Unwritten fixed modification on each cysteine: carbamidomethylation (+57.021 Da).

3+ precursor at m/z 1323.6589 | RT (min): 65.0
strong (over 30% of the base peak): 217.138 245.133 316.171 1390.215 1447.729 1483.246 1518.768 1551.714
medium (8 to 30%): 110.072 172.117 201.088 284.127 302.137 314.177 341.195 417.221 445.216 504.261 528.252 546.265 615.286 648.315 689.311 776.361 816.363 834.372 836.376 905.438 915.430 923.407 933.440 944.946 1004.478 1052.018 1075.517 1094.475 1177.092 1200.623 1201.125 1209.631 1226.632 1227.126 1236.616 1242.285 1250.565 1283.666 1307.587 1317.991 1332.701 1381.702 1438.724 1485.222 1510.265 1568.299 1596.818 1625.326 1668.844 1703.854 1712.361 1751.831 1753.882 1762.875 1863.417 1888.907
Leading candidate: MIAETSSGGVAAN[Deamidated]DVIVHITLHSLPFGGVGNSGMGSYHGK (confident)
Modifications: deamidation on N13 | Precursor mass error: +8.9 ppm | Cleavages seen: 27 of 39 | Source protein: Aldehyde dehydrogenase, dimeric NADP-preferring (ALDH3A1, P30838) | Residues: 377-416 | Taxon: Homo sapiens | Measured neutral mass: 3967.955 Da
Assigned peaks:
imm. H	110.072
internal AE	201.088
a2	217.138
b2	245.133
internal AET-H2O	284.127
internal AET	302.137
b3	316.171
y3	341.195
a4	417.221
b4	445.216
y4	504.261
b5-H2O	528.252
b5	546.265
b6-H2O	615.286
y6	648.315
y16++	776.361
b9-H2O	816.363
b9	834.372
y8	836.376
b10-H2O	915.430
y9	923.407
b10	933.440
y19++	944.946
b11	1004.478
y21++	1052.018
b12	1075.517
y11	1094.475
y23++	1177.092
b24-H2O++	1200.623
b24-NH3++	1201.125
b24++	1209.631
y24++	1226.632
y24++ iso1	1227.126
y38+++	1242.285
y13	1250.565
y14	1307.587
prec-NH3+++	1317.991
y26++	1332.701
y27-NH3++	1381.702
y27++	1390.215
y28-H2O++	1438.724
y28++	1447.729
y29++	1483.246
y30-NH3++	1510.265
y30++	1518.768
y16	1551.714
y31++	1568.299
y32++	1596.818
y33++	1625.326
y34++	1668.844
y35-NH3++	1703.854
y35++	1712.361
y18	1751.831
y36-H2O++	1753.882
y36++	1762.875
y19	1888.907

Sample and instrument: Sample origin: Homo sapiens. Digestion was done with trypsin. Fragmentation: HCD.